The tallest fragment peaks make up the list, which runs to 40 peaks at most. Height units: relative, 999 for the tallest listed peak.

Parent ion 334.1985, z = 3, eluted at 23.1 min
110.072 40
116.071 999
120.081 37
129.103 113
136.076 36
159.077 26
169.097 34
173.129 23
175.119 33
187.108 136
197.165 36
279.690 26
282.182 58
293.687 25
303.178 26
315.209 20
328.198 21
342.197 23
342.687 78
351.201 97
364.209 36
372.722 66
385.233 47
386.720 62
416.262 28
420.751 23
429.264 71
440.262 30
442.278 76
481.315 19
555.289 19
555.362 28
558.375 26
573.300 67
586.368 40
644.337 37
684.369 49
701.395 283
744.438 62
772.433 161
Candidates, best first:
- KTRTVDALP, probability 0.99
Molecular formula: C43H77N13O14
Error: +2.4 ppm
Matched intensity: 64%
Bond coverage: 4 of 8
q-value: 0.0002
Measured neutral mass: 999.574 Da
Order not fixed by the main ion series: K1-V5
Peak assignments:
110.072 40 unknown
116.071 999 y1
120.081 37 unknown
129.103 113 unknown
136.076 36 unknown
159.077 26 unknown
169.097 34 unknown
173.129 23 unknown
175.119 33 unknown
187.108 136 unknown
197.165 36 unknown
279.690 26 unknown
282.182 58 y3-H2O
293.687 25 b5++
303.178 26 unknown
315.209 20 unknown
328.198 21 prec-H2O+++
342.197 23 b6-H2O++
342.687 78 b6-NH3++
351.201 97 b6++
364.209 36 unknown
372.722 66 unknown
385.233 47 unknown
386.720 62 b7++
416.262 28 unknown
420.751 23 unknown
429.264 71 unknown
440.262 30 unknown
442.278 76 unknown
481.315 19 unknown
555.289 19 unknown
555.362 28 unknown
558.375 26 a5
573.300 67 unknown
586.368 40 b5
644.337 37 unknown
684.369 49 b6-NH3
701.395 283 b6
744.438 62 a7
772.433 161 b7

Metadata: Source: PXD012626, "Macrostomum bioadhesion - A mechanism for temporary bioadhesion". Sample source (organism): Macrostomum lignano. The digestion used Lys-N. Spectra from Q Exactive, fragmentation method HCD.